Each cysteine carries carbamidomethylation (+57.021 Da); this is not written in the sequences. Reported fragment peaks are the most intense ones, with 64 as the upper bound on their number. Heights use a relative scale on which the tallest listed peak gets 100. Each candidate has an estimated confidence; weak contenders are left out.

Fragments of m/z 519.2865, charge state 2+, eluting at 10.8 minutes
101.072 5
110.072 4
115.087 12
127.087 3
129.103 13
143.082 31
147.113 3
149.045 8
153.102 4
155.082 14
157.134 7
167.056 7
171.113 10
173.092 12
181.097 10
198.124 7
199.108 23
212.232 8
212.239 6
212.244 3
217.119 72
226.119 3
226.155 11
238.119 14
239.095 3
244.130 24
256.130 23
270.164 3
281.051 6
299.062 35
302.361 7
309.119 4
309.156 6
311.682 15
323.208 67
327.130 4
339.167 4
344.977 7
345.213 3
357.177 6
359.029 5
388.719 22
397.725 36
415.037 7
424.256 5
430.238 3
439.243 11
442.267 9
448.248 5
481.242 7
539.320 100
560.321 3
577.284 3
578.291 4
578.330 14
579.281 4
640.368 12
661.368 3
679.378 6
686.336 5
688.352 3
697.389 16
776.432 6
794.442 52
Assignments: y2+ +PT at 217.119, y3+ +K at 345.213, y4+ +P at 442.267, y5+ +P at 539.320, y5++ at 270.164, y6+ +T at 640.368, y7+ +G at 697.389, y8+ +P at 794.442, y8++ at 397.725, y9++ +T at 448.248, b2+ +AA at 143.082, b3+ +T at 244.130, y2-H2O+ at 199.108, y4-H2O+ at 424.256, y6-H2O++ at 311.682, y7-H2O+ at 679.378, y8-H2O+ at 776.432, y8-H2O++ at 388.719, y9-H2O++ at 439.243, b3-H2O+ at 226.119, b6-H2O+ at 481.242, b7-H2O+ at 578.291, a2+ at 115.087, int PG-CO at 127.087, int PG at 155.082, int AT at 173.092, int PK at 226.155, int TPG-H2O at 238.119, int TPG at 256.130, int PPK at 323.208, int TPGT at 357.177, int PGTPPK at 578.330
Match: AATPGTPPKPT, probability 99%
Molecular formula: C46H76N12O15
Cleavages seen: 8 of 10
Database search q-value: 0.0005
Measured neutral mass: 1036.558 Da
Cleavage: one end was not made by the enzyme
Residues the ladder does not order: P10-T11

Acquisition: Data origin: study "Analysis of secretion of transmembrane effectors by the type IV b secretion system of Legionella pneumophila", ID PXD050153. The material is from Legionella pneumophila. Protein cleavage by trypsin. Which instrument and fragmentation? Q Exactive and HCD.